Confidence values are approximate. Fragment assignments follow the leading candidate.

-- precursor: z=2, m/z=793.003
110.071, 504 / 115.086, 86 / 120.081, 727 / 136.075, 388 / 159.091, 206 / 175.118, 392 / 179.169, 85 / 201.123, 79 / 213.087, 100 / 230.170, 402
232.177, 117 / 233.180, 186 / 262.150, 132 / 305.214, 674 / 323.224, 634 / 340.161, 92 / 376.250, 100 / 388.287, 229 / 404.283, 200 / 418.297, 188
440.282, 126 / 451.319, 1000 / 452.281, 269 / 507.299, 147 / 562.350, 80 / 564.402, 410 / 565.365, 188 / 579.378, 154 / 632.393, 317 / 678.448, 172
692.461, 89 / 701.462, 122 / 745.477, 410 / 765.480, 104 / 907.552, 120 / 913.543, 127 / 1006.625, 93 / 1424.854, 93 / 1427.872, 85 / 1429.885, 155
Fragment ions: 451.319: y1, 579.378: y2, 692.461: y3, 907.552: y5, 452.281: b1, 565.365: b2, 678.448: b3, 765.480: b4, 1006.625: b6, 562.350: y2-NH3, 120.081: imm F, 305.214: tag ion
Candidates, best first:
1) (+304.21)-FLLSQLQK(+304.21)	confident, 99%
Modifications: a TMTpro tag on the N-terminus and a TMTpro tag on K8; Formula: C62[13C]14H127N13[15N]4O18; Calculated mass: 1583.9896 Da; Bonds covered: 7 of 7; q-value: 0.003; Protein's organism: Homo sapiens; Neutral mass: 1583.991 Da; Order taken from the database: none

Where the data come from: The biological source of the sample is Homo sapiens. The proteins were cleaved with trypsin. Run on Orbitrap Exploris 480, fragmented with HCD.